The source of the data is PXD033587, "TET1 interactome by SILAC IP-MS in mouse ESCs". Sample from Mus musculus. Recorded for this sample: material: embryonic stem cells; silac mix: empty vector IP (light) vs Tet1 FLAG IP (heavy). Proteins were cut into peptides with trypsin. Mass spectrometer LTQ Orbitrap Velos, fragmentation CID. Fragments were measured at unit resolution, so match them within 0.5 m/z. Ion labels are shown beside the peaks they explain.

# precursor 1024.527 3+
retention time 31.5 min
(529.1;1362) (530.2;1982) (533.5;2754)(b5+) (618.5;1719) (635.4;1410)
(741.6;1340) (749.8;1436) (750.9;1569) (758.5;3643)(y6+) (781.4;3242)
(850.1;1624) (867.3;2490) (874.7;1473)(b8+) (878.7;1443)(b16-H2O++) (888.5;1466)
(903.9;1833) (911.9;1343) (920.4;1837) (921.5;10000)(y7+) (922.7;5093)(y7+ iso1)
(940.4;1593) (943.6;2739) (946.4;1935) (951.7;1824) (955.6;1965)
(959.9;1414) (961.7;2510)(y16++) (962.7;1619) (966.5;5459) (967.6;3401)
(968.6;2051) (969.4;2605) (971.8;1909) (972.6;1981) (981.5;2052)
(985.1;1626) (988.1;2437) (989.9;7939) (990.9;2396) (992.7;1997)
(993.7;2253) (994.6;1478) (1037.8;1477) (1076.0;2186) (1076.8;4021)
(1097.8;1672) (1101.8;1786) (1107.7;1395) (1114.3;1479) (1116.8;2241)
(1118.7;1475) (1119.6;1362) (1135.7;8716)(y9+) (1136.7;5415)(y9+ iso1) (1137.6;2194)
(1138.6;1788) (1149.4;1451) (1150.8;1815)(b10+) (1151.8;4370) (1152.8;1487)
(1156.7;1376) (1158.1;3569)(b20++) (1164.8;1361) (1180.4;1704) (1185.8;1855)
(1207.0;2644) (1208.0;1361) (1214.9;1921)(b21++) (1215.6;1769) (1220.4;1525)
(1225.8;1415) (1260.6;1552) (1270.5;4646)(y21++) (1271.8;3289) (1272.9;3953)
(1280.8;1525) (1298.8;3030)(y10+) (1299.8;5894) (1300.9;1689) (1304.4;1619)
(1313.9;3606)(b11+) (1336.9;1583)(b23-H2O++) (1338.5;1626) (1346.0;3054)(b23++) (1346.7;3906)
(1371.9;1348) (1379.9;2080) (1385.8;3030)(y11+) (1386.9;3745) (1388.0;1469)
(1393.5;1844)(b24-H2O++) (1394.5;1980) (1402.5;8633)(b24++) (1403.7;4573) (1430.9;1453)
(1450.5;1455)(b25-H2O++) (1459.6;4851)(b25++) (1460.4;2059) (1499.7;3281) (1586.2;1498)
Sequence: K(+8.01)LLGLPEDYLYGQSTSYLTYNDFINK(+8.01)
Estimated confidence: 99%
Runners-up: none in contention
Modifications: a heavy SILAC label on K1 and a heavy SILAC label on K26 | Formula: C130[13C]12H211N27[15N]4O44 | Explained intensity: 33% | Bond coverage: 13 of 25 | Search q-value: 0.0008 | From protein: DNA topoisomerase 2-alpha (Top2a, Q01320) | Location: 675-700 | Protein's organism: Mus musculus | Residues the ladder does not order: K1-L5, P6-D8, Y9-L10, G12-T15, L18-T19, D22-F23